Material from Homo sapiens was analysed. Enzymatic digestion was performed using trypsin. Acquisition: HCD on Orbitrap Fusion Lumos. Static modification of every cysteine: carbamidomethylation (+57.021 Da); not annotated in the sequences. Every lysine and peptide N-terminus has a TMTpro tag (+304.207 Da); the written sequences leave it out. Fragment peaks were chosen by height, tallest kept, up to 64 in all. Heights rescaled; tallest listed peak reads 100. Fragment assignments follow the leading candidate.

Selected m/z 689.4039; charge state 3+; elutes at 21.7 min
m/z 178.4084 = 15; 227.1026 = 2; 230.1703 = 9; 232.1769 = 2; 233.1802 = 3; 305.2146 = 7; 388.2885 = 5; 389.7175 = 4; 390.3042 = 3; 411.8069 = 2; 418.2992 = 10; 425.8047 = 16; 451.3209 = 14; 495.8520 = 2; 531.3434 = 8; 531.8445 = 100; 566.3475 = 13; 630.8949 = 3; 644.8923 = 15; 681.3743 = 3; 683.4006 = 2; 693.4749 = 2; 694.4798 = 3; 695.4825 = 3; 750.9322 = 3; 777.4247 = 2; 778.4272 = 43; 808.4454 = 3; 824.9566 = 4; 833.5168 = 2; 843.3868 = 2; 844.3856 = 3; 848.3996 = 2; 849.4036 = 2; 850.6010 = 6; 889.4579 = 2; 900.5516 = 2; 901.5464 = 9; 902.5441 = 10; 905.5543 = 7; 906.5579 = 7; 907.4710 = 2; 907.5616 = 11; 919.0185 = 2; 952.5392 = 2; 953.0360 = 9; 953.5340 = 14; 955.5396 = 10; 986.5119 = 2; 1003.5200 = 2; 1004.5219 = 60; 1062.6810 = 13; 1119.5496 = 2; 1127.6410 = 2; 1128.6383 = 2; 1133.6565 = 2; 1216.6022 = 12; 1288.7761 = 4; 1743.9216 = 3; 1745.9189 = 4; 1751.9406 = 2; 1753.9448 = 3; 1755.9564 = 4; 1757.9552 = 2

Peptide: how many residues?
Residues: 10.

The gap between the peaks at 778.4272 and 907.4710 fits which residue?
The difference is 129.0438, which corresponds to glutamate (E), residue mass 129.0426.

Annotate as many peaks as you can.
y(1) +K at 451.3209; y(2) +D at 566.3475; y(3) +D at 681.3743; y(4) +P at 778.4272; y(4)++ at 389.7175; y(5) +E at 907.4710; y(6) +P at 1004.5219; y(7) +D at 1119.5496; y(8) +P at 1216.6022; y(9)++ +K at 824.9566; b(1) +L at 418.2992; b(2) +K at 850.6010; b(2)++ at 425.8047; b(4) +PD at 1062.6810; b(4)++ at 531.8445; b(6) +PE at 1288.7761; b(6)++ at 644.8923; b(8)++ +PD at 750.9322; b(9)++ +D at 808.4454; y(5)-H2O at 889.4579; y(6)-H2O at 986.5119; a(1) at 390.3042; prec-H2O+++ at 683.4006; int(PE) at 227.1026; tag ion at 305.2146

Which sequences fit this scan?
LKPDPEPDDK
Assignment confidence: 99%

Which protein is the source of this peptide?
PSME3-interacting protein (PSME3IP1, Q9GZU8), residues 171 to 180.

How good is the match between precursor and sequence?
Using the theoretical m/z of 689.4032, one obtains an error of +1.0 ppm.